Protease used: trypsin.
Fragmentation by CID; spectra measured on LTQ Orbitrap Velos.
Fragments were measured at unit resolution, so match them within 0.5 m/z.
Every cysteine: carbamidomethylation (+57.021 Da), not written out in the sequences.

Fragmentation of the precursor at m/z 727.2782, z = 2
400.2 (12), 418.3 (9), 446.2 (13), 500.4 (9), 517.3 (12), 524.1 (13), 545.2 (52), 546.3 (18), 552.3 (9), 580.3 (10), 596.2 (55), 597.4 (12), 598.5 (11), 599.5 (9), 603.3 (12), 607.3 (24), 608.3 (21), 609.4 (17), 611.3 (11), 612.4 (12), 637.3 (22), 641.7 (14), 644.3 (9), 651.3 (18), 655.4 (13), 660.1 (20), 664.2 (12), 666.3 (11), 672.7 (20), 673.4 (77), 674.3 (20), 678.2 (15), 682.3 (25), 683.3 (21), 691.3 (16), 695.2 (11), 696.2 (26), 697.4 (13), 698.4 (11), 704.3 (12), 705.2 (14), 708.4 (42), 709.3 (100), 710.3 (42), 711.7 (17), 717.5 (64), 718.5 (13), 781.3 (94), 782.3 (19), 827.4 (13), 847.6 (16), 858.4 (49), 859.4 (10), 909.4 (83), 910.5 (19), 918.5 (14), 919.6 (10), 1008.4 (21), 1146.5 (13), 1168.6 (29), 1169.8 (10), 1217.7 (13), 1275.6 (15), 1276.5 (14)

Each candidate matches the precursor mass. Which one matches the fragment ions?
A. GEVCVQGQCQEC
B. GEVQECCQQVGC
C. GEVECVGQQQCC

GEVCVQGQCQEC, choice A. Matched b and y ions stand at 11 for A, 2 for B and 4 for C.

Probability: 99%
Ions assigned: 596.2: y4; 781.3: y6; 909.4: y7; 1008.4: y8; 446.2: b4; 545.2: b5; 673.4: b6; 858.4: b8; 1146.5: b10; 1275.6: b11; 655.4: b6-H2O; 418.3: a4; 517.3: a5; 546.3: b5 13C; 597.4: y4 13C; 674.3: b6 13C; 782.3: y6 13C; 859.4: b8 13C; 910.5: y7 13C; 1276.5: b11 13C